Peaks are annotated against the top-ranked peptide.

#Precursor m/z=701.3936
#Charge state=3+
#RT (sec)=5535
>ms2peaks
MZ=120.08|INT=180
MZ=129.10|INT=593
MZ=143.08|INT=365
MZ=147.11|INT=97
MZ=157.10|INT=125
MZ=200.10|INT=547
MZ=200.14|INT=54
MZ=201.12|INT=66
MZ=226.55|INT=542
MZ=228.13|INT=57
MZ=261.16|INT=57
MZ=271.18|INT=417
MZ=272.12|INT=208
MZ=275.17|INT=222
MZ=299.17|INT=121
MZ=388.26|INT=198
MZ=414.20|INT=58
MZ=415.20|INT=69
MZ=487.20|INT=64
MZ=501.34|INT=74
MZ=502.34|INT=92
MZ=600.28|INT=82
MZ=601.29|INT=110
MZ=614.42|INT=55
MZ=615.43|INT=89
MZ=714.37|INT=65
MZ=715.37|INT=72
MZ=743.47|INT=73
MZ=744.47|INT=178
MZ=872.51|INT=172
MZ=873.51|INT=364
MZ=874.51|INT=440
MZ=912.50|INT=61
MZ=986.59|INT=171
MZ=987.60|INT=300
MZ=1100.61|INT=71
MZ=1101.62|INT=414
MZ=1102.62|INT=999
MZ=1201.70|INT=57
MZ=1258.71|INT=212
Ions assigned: imm(F) 120.08, y1-H2O 129.10, y1 147.11, y2 261.16, b13-H2O^2 714.37, y7 744.47, b8 912.50
Top hit: KGHEVTIFLFADSVLAINK, 0.60; alternatively another sequence or form, 0.40
Precursor neutral mass: 2101.159 Da
Probably co-isolated: AAGVDIEELIIGAK, 2+, precursor 699.90. Ions: b2 143.08, b3 200.10, y3 275.17, b4 299.17, y4 388.26, b5 414.20, y5 501.34, y6 614.42, y7 743.47, y8 872.51

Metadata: The sample comes from Fervidobacterium pennivorans DSM 9078. Sample details: strain: DSM 9078; genome: CP003260. The enzyme used for digestion was trypsin. Recorded on Orbitrap Exploris 480.